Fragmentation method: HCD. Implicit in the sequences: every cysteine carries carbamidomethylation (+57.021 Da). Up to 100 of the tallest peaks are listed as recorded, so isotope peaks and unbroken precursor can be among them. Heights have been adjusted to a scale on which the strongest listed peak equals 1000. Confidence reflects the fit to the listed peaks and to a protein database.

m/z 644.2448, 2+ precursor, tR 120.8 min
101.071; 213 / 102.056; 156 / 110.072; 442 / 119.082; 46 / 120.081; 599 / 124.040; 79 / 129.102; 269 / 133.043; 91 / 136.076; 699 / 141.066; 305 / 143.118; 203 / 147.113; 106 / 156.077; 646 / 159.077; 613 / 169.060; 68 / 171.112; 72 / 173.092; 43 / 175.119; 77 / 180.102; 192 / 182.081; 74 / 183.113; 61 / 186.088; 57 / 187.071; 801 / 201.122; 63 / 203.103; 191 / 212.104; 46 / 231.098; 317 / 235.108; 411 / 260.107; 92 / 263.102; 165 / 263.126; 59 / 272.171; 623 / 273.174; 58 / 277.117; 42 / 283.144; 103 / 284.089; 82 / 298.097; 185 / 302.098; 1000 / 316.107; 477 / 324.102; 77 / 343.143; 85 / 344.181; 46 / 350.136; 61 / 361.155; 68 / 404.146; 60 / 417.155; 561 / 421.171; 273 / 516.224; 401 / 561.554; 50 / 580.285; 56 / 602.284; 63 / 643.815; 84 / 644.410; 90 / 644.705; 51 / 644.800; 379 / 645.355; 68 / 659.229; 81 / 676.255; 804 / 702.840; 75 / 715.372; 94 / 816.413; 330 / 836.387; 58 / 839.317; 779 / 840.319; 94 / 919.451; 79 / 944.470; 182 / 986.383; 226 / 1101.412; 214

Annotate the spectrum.
mz,ion
156.077,y1 +H
316.107,y2 +C
417.155,y3 +T
516.224,y4 +V
676.255,y5 +C
839.317,y6 +Y
986.383,y7 +F
1101.412,y8 +D
187.071,b2 +GE
302.098,b3 +D
298.097,y2-18
169.060,b2-18
284.089,b3-18
159.077,a2
183.113,VT-18 internal
201.122,VT internal
235.108,DF-28 internal
260.107,CV internal
263.102,DF internal
324.102,YC internal
343.143,CVT-18 internal
361.155,CVT internal
102.056,immonium E
110.072,immonium H
120.081,immonium F
133.043,immonium C(cam)
136.076,immonium Y
840.319,y6 13C

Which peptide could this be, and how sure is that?
GEDFYCVTCH (0.99)